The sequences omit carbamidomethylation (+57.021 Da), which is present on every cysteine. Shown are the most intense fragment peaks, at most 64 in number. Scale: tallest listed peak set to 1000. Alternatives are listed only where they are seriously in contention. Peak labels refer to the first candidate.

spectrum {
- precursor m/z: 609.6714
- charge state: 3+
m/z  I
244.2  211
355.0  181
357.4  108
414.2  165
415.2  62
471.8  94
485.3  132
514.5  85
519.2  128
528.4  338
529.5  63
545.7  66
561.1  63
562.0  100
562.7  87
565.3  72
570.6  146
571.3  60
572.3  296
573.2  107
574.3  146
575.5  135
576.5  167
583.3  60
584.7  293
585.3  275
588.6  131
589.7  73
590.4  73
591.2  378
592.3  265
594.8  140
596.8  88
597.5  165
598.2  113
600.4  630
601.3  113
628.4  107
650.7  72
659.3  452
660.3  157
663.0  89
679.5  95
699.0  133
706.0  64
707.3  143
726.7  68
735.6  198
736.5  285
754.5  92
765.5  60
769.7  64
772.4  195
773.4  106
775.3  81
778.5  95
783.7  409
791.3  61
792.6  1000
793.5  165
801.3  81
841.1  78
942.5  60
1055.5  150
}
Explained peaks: 244.2 is y(2), 414.2 is y(4), 485.3 is y(5), 572.3 is y(6), 659.3 is y(7), 772.4 is y(8), 942.5 is b(8), 471.8 is b(8)++, 1055.5 is b(9), 528.4 is b(9)++, 584.7 is b(10)++, 628.4 is b(11)++, 707.3 is b(13)++, 792.6 is b(15)++, 841.1 is b(16)++, 519.2 is b(9)-H2O++, 663.0 is b(12)-H2O++, 415.2 is y(4) M+1, 573.2 is y(6) M+1, 660.3 is y(7) M+1, 773.4 is y(8) M+1
Top hit: TQHLDLSFLLSSAGLPK - 0.99
Modifications: none | Calculated monoisotopic mass: 1825.9938 Da | Precursor error: -0.8 ppm | Bond coverage: 8 of 16 | Organism: Ceratopteris richardii

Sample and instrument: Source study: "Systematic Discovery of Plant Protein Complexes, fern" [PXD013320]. The sample was taken from Ceratopteris richardii. Recorded for this sample: run type: fraction series; material: frond extract; extract: native extract, size exclusion chromatography. Peptides were produced with trypsin as the protease. The instrument used was Orbitrap Fusion. Fragment m/z values are accurate only to about 0.5.